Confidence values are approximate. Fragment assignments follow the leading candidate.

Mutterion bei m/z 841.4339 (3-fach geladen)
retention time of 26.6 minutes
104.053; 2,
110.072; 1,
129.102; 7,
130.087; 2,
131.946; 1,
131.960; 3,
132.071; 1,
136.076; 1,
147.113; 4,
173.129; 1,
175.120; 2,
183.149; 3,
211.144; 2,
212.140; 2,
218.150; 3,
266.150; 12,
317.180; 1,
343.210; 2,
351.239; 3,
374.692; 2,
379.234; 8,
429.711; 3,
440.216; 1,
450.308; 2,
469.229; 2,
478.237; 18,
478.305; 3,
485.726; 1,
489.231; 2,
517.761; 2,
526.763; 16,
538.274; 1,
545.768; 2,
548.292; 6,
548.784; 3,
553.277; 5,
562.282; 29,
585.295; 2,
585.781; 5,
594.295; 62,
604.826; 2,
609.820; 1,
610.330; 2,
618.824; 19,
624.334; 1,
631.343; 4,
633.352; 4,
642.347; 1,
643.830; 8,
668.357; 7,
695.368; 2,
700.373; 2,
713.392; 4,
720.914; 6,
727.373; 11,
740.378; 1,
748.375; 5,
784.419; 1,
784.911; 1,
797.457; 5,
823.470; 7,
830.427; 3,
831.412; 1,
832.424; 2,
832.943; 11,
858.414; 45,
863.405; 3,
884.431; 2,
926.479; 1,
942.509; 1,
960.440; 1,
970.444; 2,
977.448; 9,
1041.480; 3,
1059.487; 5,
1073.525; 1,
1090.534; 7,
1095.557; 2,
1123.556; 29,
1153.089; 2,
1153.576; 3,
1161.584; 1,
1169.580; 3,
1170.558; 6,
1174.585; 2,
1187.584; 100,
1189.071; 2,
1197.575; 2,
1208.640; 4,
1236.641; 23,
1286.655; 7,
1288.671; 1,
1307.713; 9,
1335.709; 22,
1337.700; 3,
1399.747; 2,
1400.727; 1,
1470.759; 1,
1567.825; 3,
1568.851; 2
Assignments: {"147.113": "y1", "218.150": "y2", "633.352": "y5", "317.180": "y5 2+", "748.375": "y6", "374.692": "y6 2+", "863.405": "y7", "977.448": "y8", "489.231": "y8 2+", "1090.534": "y9", "545.768": "y9 2+", "1187.584": "y10", "594.295": "y10 2+", "1286.655": "y11", "643.830": "y11 2+", "1399.747": "y12", "700.373": "y12 2+", "1567.825": "y14", "784.419": "y14 2+", "832.943": "y15 2+", "343.210": "b3", "727.373": "b7", "858.414": "b8", "429.711": "b8 2+", "478.237": "b9 2+", "526.763": "b10 2+", "1123.556": "b11", "562.282": "b11 2+", "1236.641": "b12", "618.824": "b12 2+", "1335.709": "b13", "668.357": "b13 2+", "129.102": "y1-H2O", "130.087": "y1-NH3", "1169.580": "y10-H2O", "1170.558": "y10-NH3", "585.295": "y10-H2O 2+", "585.781": "y10-NH3 2+", "469.229": "b9-H2O 2+", "517.761": "b10-H2O 2+", "553.277": "b11-H2O 2+", "609.820": "b12-H2O 2+", "1095.557": "a11", "1208.640": "a12", "1307.713": "a13", "183.149": "internal PL-CO", "211.144": "internal PL", "266.150": "internal PPA", "379.234": "internal PPAL", "440.216": "internal PLND", "478.305": "internal PPALV", "104.053": "M immonium"}
Proposed sequence: SVRPTGEMPPALVPLNDDRMQAK
Certainty: confident
Mods: none; Elemental formula: C107H180N32O34S2; Calculated mass: 2521.2781 Da; Mass error: +0.7 ppm; Share of listed intensity explained: 83%; Backbone bonds with an ion: 15 of 22; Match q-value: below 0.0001; Protein: DNA 3'-5' helicase (Amuc_0683, B2UPY5); Organism: Akkermansia muciniphila; Order not fixed by the main ion series: S1-R3, P4-E7, R19-Q21

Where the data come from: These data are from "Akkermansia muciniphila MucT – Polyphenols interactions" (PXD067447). Organism: Akkermansia muciniphila ATCC BAA-835. Conditions of this sample: strain: MucT (ATCC BAA-835); material: cells; medium: basal medium; treatment: vehicle control; time: 21 h. Protease for the digest: trypsin. Fragmentation: HCD; instrument: Orbitrap Exploris 480.